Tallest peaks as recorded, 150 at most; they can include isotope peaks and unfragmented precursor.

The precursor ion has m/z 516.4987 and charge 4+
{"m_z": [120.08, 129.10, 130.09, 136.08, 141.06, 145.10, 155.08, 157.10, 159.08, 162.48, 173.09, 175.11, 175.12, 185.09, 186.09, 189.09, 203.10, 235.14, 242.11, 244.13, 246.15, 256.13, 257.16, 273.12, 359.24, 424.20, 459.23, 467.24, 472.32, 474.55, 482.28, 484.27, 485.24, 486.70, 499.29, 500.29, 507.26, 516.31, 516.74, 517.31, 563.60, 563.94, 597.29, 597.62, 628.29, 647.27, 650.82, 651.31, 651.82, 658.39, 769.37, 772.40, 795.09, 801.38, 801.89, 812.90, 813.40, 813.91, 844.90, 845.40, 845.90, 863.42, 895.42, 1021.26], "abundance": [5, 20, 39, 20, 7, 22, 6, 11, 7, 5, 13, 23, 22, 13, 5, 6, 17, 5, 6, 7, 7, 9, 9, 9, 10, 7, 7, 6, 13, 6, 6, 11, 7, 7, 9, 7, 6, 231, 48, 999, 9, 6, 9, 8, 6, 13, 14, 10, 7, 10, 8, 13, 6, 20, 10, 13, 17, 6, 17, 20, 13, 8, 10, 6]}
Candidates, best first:
#1 TTATSSDVHDKM(+15.99)DGELIAR | 99%
Precursor mass error: +1.0 ppm | Intensity explained: 17% | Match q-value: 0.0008 | Protein match: Exportin-7 (xpo-7, Q18476) | Protein's organism: Caenorhabditis elegans | Order taken from the database: S6-D7, H9-D13, G14-E15
Peak annotations: 175.11 = a2; 175.12 = y1; 185.09 = b2-18; 203.10 = b2; 246.15 = y2; 256.13 = b3-18; 359.24 = y3; 467.24 = y12^3; 472.32 = y4; 563.60 = y15^3; 563.94 = y15^3 13C; 597.29 = y16^3; 597.62 = y16^3 13C; 650.82 = y11^2; 651.31 = y11^2 13C; 658.39 = y6; 801.38 = y14^2; 801.89 = y14^2 13C; 812.90 = y15-64^2; 813.40 = y15-64^2 13C; 813.91 = y15-64^2 13C2; 844.90 = y15^2; 845.40 = y15^2 13C; 845.90 = y15^2 13C2; 863.42 = y16-64^2; 895.42 = y16^2

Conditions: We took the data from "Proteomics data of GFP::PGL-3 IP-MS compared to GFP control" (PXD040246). The sample under study is from Caenorhabditis elegans. Sample details: material: embryos; treatment: heat stress (26 °C); extract: GFP-Trap immunoprecipitation. Digest: trypsin. Which instrument and fragmentation? Orbitrap Exploris 480 and HCD.